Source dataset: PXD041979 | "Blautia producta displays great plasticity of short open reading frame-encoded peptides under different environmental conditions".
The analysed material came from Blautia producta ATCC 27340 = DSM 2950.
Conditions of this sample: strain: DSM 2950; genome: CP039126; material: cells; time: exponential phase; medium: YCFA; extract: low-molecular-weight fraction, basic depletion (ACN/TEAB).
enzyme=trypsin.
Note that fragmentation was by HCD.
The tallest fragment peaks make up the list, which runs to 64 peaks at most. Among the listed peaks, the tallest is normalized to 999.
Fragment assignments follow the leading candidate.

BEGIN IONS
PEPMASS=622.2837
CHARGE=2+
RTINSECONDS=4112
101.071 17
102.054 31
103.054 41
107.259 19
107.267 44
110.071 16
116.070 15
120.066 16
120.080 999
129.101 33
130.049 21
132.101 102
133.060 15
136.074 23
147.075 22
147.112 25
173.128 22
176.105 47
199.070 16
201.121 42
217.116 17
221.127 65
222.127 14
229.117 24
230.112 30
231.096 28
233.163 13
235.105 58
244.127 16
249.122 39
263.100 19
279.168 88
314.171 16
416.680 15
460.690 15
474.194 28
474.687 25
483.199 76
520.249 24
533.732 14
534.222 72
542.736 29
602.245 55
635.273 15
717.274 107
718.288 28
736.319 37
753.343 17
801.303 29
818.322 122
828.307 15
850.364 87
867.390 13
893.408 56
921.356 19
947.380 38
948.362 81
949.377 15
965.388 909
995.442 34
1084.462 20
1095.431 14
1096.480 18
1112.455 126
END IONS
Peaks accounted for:
ion	m/z
y1 +I	132.101
y2 +F	279.168
y8	995.442
y9 +T	1096.480
b2 +FT	249.122
b4 +DR	520.249
b5 +D	635.273
b6 +T	736.319
b7 +N	850.364
b8 +D	965.388
b8^2+	483.199
b9 +F	1112.455
b7-18^2+	416.680
b8-18	947.380
b8-17	948.362
b8-18^2+	474.194
b8-17^2+	474.687
b9-17	1095.431
a2	221.127
a9	1084.462
internal DF-28	235.105
internal DF	263.100
imm. F	120.080
Interpretation: FTDRDTNDFI (confidence 0.99)
Modifications: none | Monoisotopic mass: 1242.5517 Da | Mass error: +0.9 ppm | Explained intensity: 70% | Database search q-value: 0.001 | Source protein: Helix-turn-helix transcriptional regulator (GXM18_18640, A0ABX6JGL8) | Taxon: Blautia producta | Order not shown by the fragments: D3-R4